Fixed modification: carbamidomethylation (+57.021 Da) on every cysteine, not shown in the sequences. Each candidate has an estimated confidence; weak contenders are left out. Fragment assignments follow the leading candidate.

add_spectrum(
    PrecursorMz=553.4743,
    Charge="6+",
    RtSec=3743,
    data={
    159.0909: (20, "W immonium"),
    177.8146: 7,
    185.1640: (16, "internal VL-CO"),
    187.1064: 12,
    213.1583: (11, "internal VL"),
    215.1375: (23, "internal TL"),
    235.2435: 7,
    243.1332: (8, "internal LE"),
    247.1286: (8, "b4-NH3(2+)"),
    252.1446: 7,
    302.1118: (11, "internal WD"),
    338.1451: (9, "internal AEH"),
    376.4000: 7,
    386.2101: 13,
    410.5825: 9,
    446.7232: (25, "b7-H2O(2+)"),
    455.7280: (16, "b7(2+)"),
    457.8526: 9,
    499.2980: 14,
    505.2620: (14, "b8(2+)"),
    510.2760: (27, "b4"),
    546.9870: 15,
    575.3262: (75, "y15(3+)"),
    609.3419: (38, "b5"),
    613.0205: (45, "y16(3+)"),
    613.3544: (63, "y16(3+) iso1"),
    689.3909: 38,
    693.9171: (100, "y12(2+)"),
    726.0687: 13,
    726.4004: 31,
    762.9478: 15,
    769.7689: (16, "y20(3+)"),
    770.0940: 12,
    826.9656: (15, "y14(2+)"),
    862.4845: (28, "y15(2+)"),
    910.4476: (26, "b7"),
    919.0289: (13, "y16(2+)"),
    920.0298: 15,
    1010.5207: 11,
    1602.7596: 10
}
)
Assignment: QRPQVWDVLEEVIAEHPVLLNRAPTLHR 90%
Modifications: none
Chemical formula: C149H239N45O41
Calculated mass: 3314.8000 Da
Mass error: +0.6 ppm
Matched intensity: 71%
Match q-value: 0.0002
Protein: DNA-directed RNA polymerase subunit beta' (rpoC, A0QS66)
Protein's organism: Mycolicibacterium smegmatis
Residues whose order the peaks leave open: Q1-Q4, W6-D7, L9-V12, E15-H16, P17-R28

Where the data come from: Sample: Mycolicibacterium smegmatis. Experimental condition: material: cells; genotype: CarD-FLAG; treatment: anhydrotetracycline induction; dose: 1 ng/mL anhydrotetracycline; time: stationary phase (24 h); medium: Middlebrook 7H9 with 0.2% glycerol and 0.05% Tween 80; extract: anti-FLAG immunoprecipitation eluate. The enzyme used for digestion was trypsin. Acquired on Orbitrap Fusion Lumos with HCD.